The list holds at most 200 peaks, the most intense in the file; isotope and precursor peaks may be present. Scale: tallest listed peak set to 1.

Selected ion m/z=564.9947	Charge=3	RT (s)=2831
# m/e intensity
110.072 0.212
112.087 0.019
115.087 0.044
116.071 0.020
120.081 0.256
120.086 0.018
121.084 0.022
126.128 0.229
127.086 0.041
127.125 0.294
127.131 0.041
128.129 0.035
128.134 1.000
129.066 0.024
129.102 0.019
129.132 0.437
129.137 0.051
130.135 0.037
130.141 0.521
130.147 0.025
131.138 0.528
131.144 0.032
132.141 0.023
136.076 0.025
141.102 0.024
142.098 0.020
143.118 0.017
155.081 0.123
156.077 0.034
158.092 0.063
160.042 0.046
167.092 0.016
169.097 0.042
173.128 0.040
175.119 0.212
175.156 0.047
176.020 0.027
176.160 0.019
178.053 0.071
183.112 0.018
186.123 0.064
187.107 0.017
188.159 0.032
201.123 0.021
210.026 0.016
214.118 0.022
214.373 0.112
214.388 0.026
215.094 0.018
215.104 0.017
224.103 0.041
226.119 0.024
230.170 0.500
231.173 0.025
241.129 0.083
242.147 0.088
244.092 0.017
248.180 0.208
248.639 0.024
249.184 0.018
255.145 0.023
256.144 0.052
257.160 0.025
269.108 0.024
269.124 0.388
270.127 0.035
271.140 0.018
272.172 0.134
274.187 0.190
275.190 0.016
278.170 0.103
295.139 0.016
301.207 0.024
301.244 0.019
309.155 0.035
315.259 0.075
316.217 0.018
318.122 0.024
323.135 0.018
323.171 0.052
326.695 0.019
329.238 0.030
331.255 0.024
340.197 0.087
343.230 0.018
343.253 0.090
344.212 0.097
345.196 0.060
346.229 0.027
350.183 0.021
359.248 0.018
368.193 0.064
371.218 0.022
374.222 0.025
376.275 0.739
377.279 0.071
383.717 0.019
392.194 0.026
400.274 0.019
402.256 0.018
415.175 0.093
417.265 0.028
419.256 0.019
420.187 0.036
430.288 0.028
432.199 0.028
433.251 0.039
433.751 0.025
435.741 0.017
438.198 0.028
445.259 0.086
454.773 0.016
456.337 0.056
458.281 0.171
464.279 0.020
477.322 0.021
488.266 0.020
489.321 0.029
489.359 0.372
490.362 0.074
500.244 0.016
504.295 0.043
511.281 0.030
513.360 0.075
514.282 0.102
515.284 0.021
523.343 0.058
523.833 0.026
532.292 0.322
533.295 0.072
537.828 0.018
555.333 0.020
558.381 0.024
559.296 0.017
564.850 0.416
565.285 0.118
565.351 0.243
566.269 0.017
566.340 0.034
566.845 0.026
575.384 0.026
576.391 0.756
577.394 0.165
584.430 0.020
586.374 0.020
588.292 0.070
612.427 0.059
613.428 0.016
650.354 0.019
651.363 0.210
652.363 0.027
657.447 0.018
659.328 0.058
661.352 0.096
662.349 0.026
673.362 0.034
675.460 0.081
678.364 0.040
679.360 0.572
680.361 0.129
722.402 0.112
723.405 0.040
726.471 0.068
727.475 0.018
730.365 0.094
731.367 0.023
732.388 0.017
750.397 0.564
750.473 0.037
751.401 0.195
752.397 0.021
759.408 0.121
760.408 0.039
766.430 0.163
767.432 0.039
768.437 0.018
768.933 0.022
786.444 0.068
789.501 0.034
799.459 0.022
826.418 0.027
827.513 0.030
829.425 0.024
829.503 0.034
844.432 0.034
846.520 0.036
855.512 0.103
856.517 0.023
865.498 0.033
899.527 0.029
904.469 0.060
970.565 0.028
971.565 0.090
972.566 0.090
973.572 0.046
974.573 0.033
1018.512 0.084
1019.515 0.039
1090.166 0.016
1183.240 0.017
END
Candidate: [TMT6plex]-NTSFAPGNVSIK[TMT6plex] - very high
Modifications: a TMT 6/10/11-plex tag on the N-terminus and a TMT 6/10/11-plex tag on K12
Molecular formula: C70[13C]8H127N17[15N]2O22
Calculated monoisotopic mass: 1691.9612 Da
Mass error: +0.6 ppm
Ion assignments: reporter (128.134); y3 (576.391); y1 (376.275); b4 (679.360); b5 (750.397); reporter (131.138); reporter (130.141); cleaved tag (230.170); reporter (129.132); int(PGN) (269.124); y2 (489.359); b3 (532.292); reporter (127.125); imm(F) (120.081); reporter (126.128); a4 (651.363); b5 M+1 (751.401); y3 M+1 (577.394); b4 M+1 (680.361); int(PG) (155.081); a5 (722.402); b3-18 (514.282); b1 (344.212); b4-18 (661.352); b2 (445.259); b8 (1018.512); y4 (675.460); y2 M+1 (490.362); b3 M+1 (533.295); y1 M+1 (377.279); int(NV-28) (186.123); int(PGNV) (368.193); b7 (904.469); reporter (129.137); a3 (504.295); int(AP) (169.097); reporter (127.131); int(PG-28) (127.086); int(SI-28) (173.128); a5 M+1 (723.405); b8 M+1 (1019.515); reporter (130.135); y6 (846.520); reporter (128.129); int(PGN) M+1 (270.127); y6-17 (829.503); y5 (789.501); reporter (131.144); a2 (417.265); a4 M+1 (652.363); reporter (130.147); cleaved tag M+1 (231.173); int(APG) (226.119); y3-18 (558.381); int(AP-28) (141.102); reporter M+1 (132.141); imm(F) M+1 (121.084); int(NV) (214.118); int(SI) (201.123); b3-18 M+1 (515.284); y1-17 (359.248); y4-18 (657.447); a1 (316.217); int(GNV) (271.140); int(SI-18) (183.112); b5-18 (732.388); int(VS) (187.107)
Probably mixed in: [TMT6plex]-LLGVNEVR [z=2] - y1 (175.119); y2 (274.187); b2 (456.337); b3 (513.360); b4 (612.427); y6 (673.362); b5 (726.471); y7 (786.444); b6 (855.512)

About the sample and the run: Digestion protease: trypsin.